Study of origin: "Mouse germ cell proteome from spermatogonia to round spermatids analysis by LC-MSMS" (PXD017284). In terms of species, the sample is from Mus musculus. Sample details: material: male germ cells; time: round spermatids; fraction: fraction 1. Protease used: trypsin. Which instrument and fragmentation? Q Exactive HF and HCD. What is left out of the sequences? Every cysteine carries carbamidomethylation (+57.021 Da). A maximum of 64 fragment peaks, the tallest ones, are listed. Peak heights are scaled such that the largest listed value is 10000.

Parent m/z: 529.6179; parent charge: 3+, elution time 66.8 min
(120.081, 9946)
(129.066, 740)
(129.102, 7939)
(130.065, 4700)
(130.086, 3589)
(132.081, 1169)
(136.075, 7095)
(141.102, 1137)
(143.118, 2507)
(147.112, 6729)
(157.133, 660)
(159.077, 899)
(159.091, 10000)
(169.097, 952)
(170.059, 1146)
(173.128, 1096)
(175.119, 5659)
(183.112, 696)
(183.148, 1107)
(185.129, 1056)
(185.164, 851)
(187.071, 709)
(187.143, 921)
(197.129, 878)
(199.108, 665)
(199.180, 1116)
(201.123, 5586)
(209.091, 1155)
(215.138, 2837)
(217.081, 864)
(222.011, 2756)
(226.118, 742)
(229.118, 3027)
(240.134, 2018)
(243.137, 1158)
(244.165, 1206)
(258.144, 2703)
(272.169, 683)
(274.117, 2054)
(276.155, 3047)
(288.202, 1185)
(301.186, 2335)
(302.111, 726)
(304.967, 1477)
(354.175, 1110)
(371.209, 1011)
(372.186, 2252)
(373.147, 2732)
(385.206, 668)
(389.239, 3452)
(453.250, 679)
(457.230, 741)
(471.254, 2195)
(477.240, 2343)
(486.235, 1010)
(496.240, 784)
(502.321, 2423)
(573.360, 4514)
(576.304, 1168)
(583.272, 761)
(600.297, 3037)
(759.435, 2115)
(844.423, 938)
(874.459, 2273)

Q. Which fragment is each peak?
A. 159.091 = Imm-W, 129.102 = y1-H2O, 147.112 = y1, 573.360 = y5, 130.086 = y1-NH3, 389.239 = y3, 276.155 = y2, 600.297 = b5, 373.147 = internal DWA, 258.144 = y2-H2O, 502.321 = y4, 874.459 = y7, 372.186 = b3, 471.254 = b4, 759.435 = y6, 354.175 = b3-H2O, 371.209 = internal WAL, 486.235 = internal IDWA, 583.272 = b5-NH3, 226.118 = b2-NH3, 457.230 = internal VEID

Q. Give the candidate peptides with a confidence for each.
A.
#1 NKEVEIDWALIEK (secure)

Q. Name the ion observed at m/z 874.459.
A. The peak at m/z 874.459 comes from y7, that is, the last 7 residues (DWALIEK), charge 1+.

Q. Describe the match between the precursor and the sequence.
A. theoretical_mz=529.6190; error=-2.1 ppm.

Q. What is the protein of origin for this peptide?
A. Spermatogenesis associated glutamate (E)-rich protein 1D (Speer1d, L7N284), residues 170 to 182 (shared; other genes: 8).

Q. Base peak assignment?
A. Peak m/z 159.091 -> Imm-W: the immonium ion of tryptophan.